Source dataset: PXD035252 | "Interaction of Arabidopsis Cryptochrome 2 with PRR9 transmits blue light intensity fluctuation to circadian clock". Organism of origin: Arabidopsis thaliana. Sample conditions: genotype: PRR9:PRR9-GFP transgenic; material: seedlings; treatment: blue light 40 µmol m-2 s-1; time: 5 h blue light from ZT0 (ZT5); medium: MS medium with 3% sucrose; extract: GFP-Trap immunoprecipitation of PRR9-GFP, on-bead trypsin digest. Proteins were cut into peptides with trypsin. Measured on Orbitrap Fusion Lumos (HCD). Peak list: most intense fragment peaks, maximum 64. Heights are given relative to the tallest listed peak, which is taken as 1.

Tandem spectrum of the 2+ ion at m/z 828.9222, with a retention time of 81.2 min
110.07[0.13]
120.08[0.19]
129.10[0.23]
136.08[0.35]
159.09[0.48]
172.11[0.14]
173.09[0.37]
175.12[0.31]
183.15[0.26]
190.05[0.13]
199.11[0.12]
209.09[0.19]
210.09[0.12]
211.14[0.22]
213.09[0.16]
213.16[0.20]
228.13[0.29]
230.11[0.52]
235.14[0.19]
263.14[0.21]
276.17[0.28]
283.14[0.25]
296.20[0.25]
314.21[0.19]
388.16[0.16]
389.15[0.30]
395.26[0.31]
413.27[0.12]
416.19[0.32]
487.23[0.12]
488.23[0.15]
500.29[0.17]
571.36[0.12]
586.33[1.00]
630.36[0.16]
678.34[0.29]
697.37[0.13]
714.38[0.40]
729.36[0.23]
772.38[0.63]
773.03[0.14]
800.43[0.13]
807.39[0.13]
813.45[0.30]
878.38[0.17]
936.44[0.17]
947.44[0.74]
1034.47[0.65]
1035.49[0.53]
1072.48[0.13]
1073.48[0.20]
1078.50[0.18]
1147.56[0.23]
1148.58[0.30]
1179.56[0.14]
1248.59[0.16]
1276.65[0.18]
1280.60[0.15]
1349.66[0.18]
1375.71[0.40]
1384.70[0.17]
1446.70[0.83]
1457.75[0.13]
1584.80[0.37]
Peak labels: 175.12: y1 | 678.34: y5 | 947.44: y8 | 1034.47: y9 | 1147.56: y10 | 1248.59: y11 | 1349.66: y12 | 1446.70: y13 | 772.38: y14++ | 211.14: b2 | 183.15: a2
Peptide candidates:
1) LPPTTLSPGDMVC[+57.0215]IR (prob. 0.99)
Molecular formula: C71H121N19O22S2 | Calculated mass: 1655.8375 Da | Explained intensity: 26% | Backbone bonds with an ion: 9 of 14 | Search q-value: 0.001 | Measured neutral mass: 1655.830 Da | Residues whose order the peaks leave open: P8-D10, M11-I14